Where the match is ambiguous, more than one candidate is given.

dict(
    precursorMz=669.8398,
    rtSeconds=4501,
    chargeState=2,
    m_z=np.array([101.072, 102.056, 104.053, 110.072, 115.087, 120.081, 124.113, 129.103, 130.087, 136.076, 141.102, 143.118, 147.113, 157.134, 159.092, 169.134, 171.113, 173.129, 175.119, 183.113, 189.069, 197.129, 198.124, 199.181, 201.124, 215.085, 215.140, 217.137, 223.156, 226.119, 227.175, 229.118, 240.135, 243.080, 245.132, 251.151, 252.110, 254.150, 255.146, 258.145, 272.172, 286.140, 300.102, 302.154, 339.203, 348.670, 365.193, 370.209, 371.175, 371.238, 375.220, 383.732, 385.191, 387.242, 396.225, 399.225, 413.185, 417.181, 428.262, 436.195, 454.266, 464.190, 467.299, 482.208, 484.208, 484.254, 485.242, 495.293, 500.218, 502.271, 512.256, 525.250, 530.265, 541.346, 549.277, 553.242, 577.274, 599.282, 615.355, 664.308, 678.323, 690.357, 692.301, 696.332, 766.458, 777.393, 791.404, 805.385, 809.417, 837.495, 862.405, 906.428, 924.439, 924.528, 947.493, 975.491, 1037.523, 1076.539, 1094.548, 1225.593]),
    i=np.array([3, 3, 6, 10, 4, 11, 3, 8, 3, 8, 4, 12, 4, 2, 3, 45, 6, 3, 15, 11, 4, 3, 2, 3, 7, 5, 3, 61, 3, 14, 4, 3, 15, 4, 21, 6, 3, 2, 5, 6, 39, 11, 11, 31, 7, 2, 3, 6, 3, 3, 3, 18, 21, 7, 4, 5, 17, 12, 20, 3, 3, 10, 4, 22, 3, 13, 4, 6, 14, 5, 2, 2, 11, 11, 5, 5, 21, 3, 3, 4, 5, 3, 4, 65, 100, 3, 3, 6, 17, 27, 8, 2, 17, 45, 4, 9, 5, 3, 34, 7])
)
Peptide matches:
#1 IMGLDLPDGGHLT - 0.99
PTMs: none; Theoretical neutral mass: 1337.6649 Da; Bonds covered: 9 of 12
Fragment annotation:
y7	696.332
a2	217.137
y11	1094.548
b3	302.154
b2	245.132
internal PDGGHL	577.274
y8	809.417
y9	924.439
y5	484.254
internal MGLD	417.181
b5	530.265
internal GLD	286.140
Imm-H	110.072
internal PDGGH	464.190
y12	1225.593
y3	370.209
Imm-M	104.053
a5	502.271
y7-H2O	678.323
internal GLDL	399.225
y10	1037.523
y11-H2O	1076.539
y8-H2O	791.404
y2-H2O	215.140
y6	599.282
internal GGH	252.110
internal GGHL	365.193
y1-H2O	102.056
y9-H2O	906.428
y7++	348.670
b5-H2O	512.256

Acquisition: The sample originates from Homo sapiens. Conditions of this sample: material: kidney tissue; method: LC-MS/MS, Q Exactive HF. These are HCD spectra.